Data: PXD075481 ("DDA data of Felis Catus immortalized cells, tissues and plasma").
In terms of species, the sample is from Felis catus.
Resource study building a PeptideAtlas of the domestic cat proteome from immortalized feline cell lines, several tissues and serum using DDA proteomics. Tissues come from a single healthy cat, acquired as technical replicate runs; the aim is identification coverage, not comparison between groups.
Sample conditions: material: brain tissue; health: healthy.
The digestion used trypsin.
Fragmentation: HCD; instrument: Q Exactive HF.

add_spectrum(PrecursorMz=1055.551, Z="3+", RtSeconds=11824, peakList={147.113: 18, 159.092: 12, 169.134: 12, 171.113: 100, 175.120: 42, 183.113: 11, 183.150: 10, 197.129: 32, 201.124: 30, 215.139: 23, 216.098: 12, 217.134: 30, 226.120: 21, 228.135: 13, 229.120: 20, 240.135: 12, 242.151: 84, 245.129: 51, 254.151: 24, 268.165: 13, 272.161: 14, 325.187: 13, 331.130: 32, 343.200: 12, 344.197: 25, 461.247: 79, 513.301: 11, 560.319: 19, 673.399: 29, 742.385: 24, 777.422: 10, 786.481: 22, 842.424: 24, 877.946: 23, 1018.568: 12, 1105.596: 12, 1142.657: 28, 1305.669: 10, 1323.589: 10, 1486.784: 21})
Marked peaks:
175.120 → y1 +R
461.247 → y5
560.319 → y6 +V
673.399 → y7 +L
786.481 → y8 +I
1142.657 → y11 +EQV
197.129 → b2 +VP
254.151 → b3 +G
777.422 → b8
1018.568 → b10 +LQ
1105.596 → b11 +S
1305.669 → b13 +AE
169.134 → a2
325.187 → int PVQ
Best hit: VPGPVQQALQSAEM(+15.99)NLDEVEQVILVGGATR, 0.90
PTMs: oxidation on M14
Chemical formula: C135H226N38O47S
Matched intensity: 35%
Cleavages seen: 12 of 29
Protein's organism: Felis catus